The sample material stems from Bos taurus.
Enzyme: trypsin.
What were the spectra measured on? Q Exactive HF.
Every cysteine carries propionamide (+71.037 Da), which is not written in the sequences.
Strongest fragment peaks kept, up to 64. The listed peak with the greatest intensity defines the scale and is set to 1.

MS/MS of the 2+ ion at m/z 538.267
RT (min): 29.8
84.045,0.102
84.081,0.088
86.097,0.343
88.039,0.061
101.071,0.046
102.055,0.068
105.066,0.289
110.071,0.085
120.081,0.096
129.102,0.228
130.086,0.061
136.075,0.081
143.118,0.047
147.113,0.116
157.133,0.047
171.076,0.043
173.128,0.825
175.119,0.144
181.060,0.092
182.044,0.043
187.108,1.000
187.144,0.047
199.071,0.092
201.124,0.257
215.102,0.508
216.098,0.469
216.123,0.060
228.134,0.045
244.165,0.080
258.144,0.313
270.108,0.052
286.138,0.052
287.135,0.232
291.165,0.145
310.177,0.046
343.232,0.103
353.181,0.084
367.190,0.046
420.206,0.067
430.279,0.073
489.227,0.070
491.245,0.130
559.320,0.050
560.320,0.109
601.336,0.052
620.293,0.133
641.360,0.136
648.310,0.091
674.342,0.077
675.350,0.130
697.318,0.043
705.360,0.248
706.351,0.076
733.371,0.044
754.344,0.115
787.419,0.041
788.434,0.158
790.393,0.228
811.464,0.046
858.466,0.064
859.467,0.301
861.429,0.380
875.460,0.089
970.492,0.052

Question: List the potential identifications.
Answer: DVAGLEAEGSK (confidence 99%)

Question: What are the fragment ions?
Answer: imm(E-H2O) (84.045), imm(K-NH3) (84.081), imm(L/I) (86.097), a1+ (88.039), imm(E) (102.055), y1-H2O+ (129.102), y1-NH3+ (130.086), y1+ (147.113), a2+ (187.108), b2+ (215.102), internal-VAG (228.134), a3+ (258.144), b3+ (286.138), y3+ (291.165), y7++ (367.190), y4+ (420.206), y5+ (491.245), y6+ (620.293), y7+ (733.371), y8+ (790.393), y9+ (861.429)
Another precursor seems to contribute: SQALDEAAIR/2 at m/z 537.28, with y1+ (175.119), b2+ (216.098), b3+ (287.135), y4+ (430.279), y5+ (559.320), y6+ (674.342), y8+ (858.466)